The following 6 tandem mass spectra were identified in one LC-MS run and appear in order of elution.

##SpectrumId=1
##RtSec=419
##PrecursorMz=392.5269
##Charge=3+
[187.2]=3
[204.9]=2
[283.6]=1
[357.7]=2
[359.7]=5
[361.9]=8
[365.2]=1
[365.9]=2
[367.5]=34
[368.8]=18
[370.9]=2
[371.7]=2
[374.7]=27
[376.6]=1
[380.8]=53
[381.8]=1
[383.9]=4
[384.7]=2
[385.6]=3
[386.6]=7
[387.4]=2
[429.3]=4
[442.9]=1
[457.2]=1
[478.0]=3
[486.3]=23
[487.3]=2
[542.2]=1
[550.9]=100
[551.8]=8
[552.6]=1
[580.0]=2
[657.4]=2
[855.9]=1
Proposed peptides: {"RKEIGGESNEG": "probable, 90%"}
Formula: C46H78N16O20 | Mass error: +0.9 ppm | Explained intensity: 53% | Bonds covered: 4 of 10 | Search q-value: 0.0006 | Taxon: Trichococcus patagoniensis | Measured neutral mass: 1174.559 Da
Matched peaks: 550.9: b(10)^2, 367.5: b(10)^3, 486.3: b(9)^2, 386.6: p-18^3, 429.3: b(8)^2, 385.6: b(7)^2, 187.2: y(2)-18

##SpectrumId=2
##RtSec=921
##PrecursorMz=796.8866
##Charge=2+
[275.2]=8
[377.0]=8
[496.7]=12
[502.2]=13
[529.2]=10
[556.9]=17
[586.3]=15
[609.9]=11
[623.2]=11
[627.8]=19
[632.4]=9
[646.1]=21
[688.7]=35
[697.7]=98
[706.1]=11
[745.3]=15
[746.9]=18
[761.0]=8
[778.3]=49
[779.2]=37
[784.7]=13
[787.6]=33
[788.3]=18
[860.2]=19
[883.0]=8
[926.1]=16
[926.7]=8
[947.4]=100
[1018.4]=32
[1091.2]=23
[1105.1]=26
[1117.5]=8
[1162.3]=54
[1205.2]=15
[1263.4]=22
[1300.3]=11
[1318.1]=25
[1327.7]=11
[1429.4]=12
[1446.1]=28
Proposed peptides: {"VVMTGSASDNENLQK": "secure, 99%"}
Formula: C64H109N19O26S | Mass error: +4.7 ppm | Explained intensity: 63% | Bonds covered: 11 of 14 | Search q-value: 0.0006 | Taxon: Trichococcus patagoniensis | Measured neutral mass: 1591.759 Da
Matched peaks: 947.4: y(8), 697.7: y(13)^2, 1162.3: y(11), 688.7: y(13)-18^2, 787.6: p-18^2, 1018.4: y(9), 1105.1: y(10), 1091.2: b(11), 1263.4: y(12), 646.1: b(7), 860.2: y(7), 556.9: b(6)-18, 745.3: y(6), 1205.2: b(12), 502.2: y(4), 1429.4: b(14)-17, 1300.3: b(13)-18, 623.2: y(12)-18^2, 632.4: y(12)^2, 275.2: y(2)

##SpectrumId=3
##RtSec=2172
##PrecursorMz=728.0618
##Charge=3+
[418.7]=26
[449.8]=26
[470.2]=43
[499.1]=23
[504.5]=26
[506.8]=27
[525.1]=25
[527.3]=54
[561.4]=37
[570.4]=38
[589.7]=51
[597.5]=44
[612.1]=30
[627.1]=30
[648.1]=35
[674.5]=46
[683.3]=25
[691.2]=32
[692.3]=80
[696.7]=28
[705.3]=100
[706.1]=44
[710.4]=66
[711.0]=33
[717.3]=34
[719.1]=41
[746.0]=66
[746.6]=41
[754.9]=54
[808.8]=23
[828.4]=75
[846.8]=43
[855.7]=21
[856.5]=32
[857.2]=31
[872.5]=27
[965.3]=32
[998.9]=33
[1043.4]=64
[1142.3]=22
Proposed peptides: {"QGSIRSPQWVGGGVVFGPTPR": "probable, 90%"}
Formula: C98H152N30O27 | Mass error: +8.8 ppm | Explained intensity: 42% | Bonds covered: 9 of 20 | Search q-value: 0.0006 | Taxon: Trichococcus patagoniensis | Measured neutral mass: 2181.164 Da
Matched peaks: 705.3: b(14)^2, 828.4: b(16)^2, 1043.4: y(11), 754.9: b(15)^2, 527.3: y(5), 674.5: y(6), 470.2: y(4), 570.4: b(10)^2, 998.9: y(19)^2, 857.2: b(17)^2, 627.1: b(12)^2, 696.7: b(14)-18^2 or b(14)-17^2, 872.5: y(8), 525.1: b(5)-17, 1142.3: y(12)

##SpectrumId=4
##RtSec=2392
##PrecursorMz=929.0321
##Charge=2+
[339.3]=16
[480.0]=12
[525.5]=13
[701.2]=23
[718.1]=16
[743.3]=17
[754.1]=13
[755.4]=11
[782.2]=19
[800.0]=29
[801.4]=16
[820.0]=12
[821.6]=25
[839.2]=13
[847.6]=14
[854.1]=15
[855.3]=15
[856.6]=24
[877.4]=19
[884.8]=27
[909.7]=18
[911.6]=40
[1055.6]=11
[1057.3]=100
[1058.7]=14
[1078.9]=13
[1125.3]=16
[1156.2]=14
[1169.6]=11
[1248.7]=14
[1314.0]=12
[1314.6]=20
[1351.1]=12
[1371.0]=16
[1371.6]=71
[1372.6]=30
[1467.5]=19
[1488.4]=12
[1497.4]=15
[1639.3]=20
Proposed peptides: {"TSALIGGTVQSVGQVVAAAK": "probable, 90%"}
Formula: C80H141N23O27 | Mass error: +7.0 ppm | Explained intensity: 34% | Bonds covered: 5 of 19 | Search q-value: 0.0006 | Taxon: Trichococcus patagoniensis | Measured neutral mass: 1856.050 Da
Matched peaks: 1057.3: y(11), 1371.6: y(15), 1372.6: y(15)+i, 701.2: b(8), 1314.6: y(14), 782.2: b(9)-18, 743.3: y(8)

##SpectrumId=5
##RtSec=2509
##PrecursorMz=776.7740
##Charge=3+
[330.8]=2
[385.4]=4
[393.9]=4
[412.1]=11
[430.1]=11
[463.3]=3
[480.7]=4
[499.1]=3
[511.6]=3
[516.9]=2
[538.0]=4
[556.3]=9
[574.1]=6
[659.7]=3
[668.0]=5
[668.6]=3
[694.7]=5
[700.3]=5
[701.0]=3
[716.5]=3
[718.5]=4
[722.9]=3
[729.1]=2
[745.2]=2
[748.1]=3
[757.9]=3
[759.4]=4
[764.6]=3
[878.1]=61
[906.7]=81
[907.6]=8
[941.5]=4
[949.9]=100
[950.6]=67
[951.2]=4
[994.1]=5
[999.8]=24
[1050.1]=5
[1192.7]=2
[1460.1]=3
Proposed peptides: {"TGATVSGPIPLPTERSLYTVIR": "probable, 90%"}
Formula: C104H174N28O32 | Mass error: +6.6 ppm | Explained intensity: 67% | Bonds covered: 7 of 21 | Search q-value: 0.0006 | Taxon: Trichococcus patagoniensis | Measured neutral mass: 2327.300 Da
Matched peaks: 949.9: y(17)^2, 906.7: y(16)^2, 878.1: y(15)^2, 999.8: y(18)^2, 412.1: b(5)-18, 430.1: b(5), 556.3: b(7)-18, 574.1: b(7), 668.0: y(11)^2, 1050.1: y(19)^2, 499.1: b(6)-18, 1192.7: b(13), 516.9: b(6)

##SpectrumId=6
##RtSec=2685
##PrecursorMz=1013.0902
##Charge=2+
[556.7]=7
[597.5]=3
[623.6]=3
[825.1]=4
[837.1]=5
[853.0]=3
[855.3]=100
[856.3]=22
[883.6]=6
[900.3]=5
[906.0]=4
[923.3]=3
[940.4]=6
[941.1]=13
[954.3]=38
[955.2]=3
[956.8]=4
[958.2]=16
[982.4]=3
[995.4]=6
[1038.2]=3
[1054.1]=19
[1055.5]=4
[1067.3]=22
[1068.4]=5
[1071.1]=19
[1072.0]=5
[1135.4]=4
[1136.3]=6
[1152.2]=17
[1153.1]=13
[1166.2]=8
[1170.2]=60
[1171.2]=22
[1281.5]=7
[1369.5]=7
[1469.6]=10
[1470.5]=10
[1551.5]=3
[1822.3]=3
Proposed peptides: {"TLNNLTSDVIVPGQVLTLK": "probable, 90%"}
Formula: C90H157N23O29 | Mass error: +7.0 ppm | Explained intensity: 83% | Bonds covered: 7 of 18 | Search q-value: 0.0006 | Taxon: Trichococcus patagoniensis | Measured neutral mass: 2024.166 Da
Matched peaks: 855.3: y(8), 1170.2: b(11), 954.3: y(9), 1171.2: b(11)+i, 856.3: y(8)+i, 1067.3: y(10), 1054.1: b(10)-17, 1071.1: b(10), 1152.2: b(11)-18, 958.2: b(9), 1153.1: b(11)-18+i, 941.1: b(9)-17, 1470.5: y(14)+i, 1469.6: y(14), 1281.5: y(12), 940.4: b(9)-18, 1072.0: b(10)+i, 1068.4: y(10)+i, 906.0: y(17)^2, 955.2: y(9)+i, 1551.5: b(15)

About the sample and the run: The specimen is from Trichococcus patagoniensis. Conditions of this sample: strain: DSM 18806T; material: cells; treatment: growth at 30 °C; extract: French press lysate, in-gel tryptic digest; fraction: gel slice d. The protease used was trypsin. How were the spectra acquired? On LTQ Orbitrap, using CID. Fragment masses are of low resolution, good to about 0.5 m/z.